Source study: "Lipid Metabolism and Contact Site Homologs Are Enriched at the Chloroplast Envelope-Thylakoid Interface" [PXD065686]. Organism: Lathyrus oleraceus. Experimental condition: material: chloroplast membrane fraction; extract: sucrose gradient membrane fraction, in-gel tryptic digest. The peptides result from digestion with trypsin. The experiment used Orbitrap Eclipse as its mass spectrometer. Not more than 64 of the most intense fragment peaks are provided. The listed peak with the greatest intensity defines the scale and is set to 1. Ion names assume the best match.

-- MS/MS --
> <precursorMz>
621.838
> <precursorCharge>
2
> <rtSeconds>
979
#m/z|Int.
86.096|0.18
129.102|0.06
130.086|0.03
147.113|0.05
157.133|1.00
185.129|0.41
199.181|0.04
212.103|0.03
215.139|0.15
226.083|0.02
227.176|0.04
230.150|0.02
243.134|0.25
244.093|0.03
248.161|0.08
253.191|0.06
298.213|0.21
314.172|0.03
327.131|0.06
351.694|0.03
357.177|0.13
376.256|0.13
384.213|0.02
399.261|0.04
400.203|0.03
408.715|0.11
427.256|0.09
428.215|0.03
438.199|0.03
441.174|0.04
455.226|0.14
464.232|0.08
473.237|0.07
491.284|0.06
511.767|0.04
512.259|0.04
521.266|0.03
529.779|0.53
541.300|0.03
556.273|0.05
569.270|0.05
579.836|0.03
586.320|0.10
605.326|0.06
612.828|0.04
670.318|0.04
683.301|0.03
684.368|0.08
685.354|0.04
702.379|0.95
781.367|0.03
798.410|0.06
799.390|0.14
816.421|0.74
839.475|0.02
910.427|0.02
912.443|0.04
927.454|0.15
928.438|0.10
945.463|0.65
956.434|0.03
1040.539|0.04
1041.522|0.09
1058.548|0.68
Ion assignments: 147.113 = y1 | 248.161 = y2 | 376.256 = y3 | 491.284 = y4 | 605.326 = y5 | 702.379 = y6 | 351.694 = y6 2+ | 816.421 = y7 | 408.715 = y7 2+ | 945.463 = y8 | 473.237 = y8 2+ | 1058.548 = y9 | 529.779 = y9 2+ | 586.320 = y10 2+ | 185.129 = b2 | 298.213 = b3 | 427.256 = b4 | 541.300 = b5 | 129.102 = y1-H2O | 130.086 = y1-NH3 | 230.150 = y2-H2O | 684.368 = y6-H2O | 685.354 = y6-NH3 | 798.410 = y7-H2O | 799.390 = y7-NH3 | 400.203 = y7-NH3 2+ | 927.454 = y8-H2O | 928.438 = y8-NH3 | 464.232 = y8-H2O 2+ | 1040.539 = y9-H2O | 1041.522 = y9-NH3 | 521.266 = y9-NH3 2+ | 157.133 = a2 | 399.261 = a4 | 612.828 = precursor-H2O 2+ | 199.181 = IL-CO internal | 212.103 = NP internal | 215.139 = LE-CO internal | 226.083 = EN-H2O internal | 227.176 = IL internal | 243.134 = LE internal | 244.093 = EN internal | 327.131 = PND internal | 357.177 = LEN internal | 441.174 = NPND internal | 455.226 = PNDK internal | 556.273 = PNDKT internal | 86.096 = Imm-L/I
Top candidate: AILENPNDKTK
Assignment confidence: firm, 99%
Other candidates: nothing close
Formula: C53H91N15O19
Calculated mass: 1241.6616 Da
Explained intensity: 94%
Cleavages seen: 10 of 10
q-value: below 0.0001
Neutral mass: 1241.661 Da